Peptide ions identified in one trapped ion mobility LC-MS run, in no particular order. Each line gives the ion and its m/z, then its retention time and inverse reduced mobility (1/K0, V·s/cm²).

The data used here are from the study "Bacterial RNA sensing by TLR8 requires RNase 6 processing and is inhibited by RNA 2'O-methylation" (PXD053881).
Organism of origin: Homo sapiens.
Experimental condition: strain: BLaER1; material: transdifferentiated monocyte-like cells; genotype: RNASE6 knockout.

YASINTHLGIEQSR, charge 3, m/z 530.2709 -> 1/K0 0.777, RT 35.8 min
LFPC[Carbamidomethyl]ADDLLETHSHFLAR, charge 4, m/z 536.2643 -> 1/K0 0.804, RT 72.4 min
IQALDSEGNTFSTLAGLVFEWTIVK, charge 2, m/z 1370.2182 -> 1/K0 1.398, RT 95.3 min
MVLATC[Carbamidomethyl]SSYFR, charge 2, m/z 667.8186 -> 1/K0 0.945, RT 54.2 min
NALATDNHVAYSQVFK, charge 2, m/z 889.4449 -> 1/K0 1.133, RT 45.2 min
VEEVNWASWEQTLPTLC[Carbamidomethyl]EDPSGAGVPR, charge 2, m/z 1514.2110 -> 1/K0 1.423, RT 87.1 min
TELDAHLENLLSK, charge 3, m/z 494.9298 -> 1/K0 0.800, RT 63.5 min
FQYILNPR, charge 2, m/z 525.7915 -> 1/K0 0.882, RT 47.8 min
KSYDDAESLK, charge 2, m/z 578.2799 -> 1/K0 0.900, RT 9.4 min
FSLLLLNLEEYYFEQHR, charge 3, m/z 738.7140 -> 1/K0 0.956, RT 90.6 min
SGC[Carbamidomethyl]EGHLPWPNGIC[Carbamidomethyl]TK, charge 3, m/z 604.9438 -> 1/K0 0.805, RT 48.7 min
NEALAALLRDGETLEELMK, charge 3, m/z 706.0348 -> 1/K0 0.868, RT 88.2 min
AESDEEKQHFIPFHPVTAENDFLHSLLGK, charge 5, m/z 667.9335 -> 1/K0 0.940, RT 81.1 min
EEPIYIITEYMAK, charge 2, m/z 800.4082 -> 1/K0 1.068, RT 86.2 min
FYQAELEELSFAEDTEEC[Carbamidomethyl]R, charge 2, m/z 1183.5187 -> 1/K0 1.229, RT 77.9 min
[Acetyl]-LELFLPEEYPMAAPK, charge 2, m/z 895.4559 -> 1/K0 1.084, RT 90.4 min
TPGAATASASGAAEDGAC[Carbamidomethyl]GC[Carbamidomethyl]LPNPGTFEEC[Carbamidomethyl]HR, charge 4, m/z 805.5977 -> 1/K0 0.971, RT 53.6 min
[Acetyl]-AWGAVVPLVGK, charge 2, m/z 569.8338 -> 1/K0 0.860, RT 76.3 min
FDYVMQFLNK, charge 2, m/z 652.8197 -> 1/K0 0.941, RT 78.1 min
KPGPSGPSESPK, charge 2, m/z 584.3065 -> 1/K0 0.899, RT 2.8 min
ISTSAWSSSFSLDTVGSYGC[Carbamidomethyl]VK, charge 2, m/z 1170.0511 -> 1/K0 1.240, RT 78.7 min
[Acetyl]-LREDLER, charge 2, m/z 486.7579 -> 1/K0 0.845, RT 17.9 min
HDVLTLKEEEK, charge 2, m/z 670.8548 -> 1/K0 0.988, RT 13.8 min
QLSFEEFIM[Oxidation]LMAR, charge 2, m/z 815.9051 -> 1/K0 1.080, RT 93.1 min
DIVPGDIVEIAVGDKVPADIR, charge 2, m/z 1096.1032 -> 1/K0 1.305, RT 86.1 min
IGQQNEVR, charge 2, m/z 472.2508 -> 1/K0 0.808, RT 6.6 min
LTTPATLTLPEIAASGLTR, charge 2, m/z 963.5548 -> 1/K0 1.172, RT 84.1 min
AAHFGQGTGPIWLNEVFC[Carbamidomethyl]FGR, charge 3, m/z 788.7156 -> 1/K0 0.908, RT 87.3 min
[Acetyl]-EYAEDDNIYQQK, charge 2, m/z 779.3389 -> 1/K0 1.016, RT 36.8 min
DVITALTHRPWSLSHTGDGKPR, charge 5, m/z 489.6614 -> 1/K0 0.792, RT 56.4 min
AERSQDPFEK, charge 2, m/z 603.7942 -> 1/K0 0.900, RT 20.8 min
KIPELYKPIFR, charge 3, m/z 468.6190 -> 1/K0 0.814, RT 48.9 min
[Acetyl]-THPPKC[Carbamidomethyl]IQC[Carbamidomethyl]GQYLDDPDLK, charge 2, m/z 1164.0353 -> 1/K0 1.227, RT 67.7 min
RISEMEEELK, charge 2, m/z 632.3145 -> 1/K0 0.949, RT 21.7 min
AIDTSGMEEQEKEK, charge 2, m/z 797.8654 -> 1/K0 1.063, RT 13.1 min
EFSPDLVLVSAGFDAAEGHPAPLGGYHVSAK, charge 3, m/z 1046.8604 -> 1/K0 1.187, RT 83.7 min
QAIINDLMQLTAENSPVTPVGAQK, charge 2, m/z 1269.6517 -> 1/K0 1.322, RT 87.2 min
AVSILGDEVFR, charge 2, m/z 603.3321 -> 1/K0 0.927, RT 69.6 min
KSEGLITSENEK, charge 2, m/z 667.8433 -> 1/K0 0.946, RT 8.4 min
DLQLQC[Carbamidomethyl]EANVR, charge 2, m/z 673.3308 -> 1/K0 0.938, RT 37.0 min
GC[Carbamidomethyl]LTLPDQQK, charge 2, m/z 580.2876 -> 1/K0 0.887, RT 27.5 min
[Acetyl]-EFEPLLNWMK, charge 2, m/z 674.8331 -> 1/K0 0.947, RT 92.6 min
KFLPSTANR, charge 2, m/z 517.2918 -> 1/K0 0.823, RT 10.9 min
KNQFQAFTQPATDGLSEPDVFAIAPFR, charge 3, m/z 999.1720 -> 1/K0 1.011, RT 86.1 min
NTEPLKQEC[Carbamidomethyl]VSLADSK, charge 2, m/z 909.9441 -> 1/K0 1.087, RT 28.2 min
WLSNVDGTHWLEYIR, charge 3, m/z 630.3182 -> 1/K0 0.838, RT 81.2 min
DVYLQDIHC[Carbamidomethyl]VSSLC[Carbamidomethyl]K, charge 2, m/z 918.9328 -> 1/K0 1.152, RT 60.9 min
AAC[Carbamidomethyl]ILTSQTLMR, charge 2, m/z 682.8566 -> 1/K0 0.994, RT 52.9 min
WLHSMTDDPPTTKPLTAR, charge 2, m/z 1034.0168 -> 1/K0 1.174, RT 39.3 min
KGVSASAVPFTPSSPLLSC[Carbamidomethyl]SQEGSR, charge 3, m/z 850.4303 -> 1/K0 0.981, RT 62.9 min
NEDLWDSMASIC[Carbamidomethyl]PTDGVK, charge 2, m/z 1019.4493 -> 1/K0 1.164, RT 79.6 min
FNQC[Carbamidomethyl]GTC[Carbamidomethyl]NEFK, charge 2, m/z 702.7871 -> 1/K0 0.962, RT 18.6 min
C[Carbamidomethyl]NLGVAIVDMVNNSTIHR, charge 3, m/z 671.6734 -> 1/K0 0.903, RT 72.0 min
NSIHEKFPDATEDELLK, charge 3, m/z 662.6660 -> 1/K0 0.877, RT 45.3 min
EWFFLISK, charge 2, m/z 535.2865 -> 1/K0 0.861, RT 85.8 min
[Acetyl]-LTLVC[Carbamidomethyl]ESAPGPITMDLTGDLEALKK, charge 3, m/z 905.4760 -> 1/K0 1.007, RT 88.6 min
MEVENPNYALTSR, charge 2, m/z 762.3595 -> 1/K0 1.004, RT 41.3 min
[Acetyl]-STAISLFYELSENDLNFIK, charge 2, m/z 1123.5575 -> 1/K0 1.252, RT 91.2 min
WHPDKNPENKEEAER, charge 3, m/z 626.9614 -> 1/K0 0.870, RT 7.0 min
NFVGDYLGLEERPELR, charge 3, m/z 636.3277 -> 1/K0 0.923, RT 71.5 min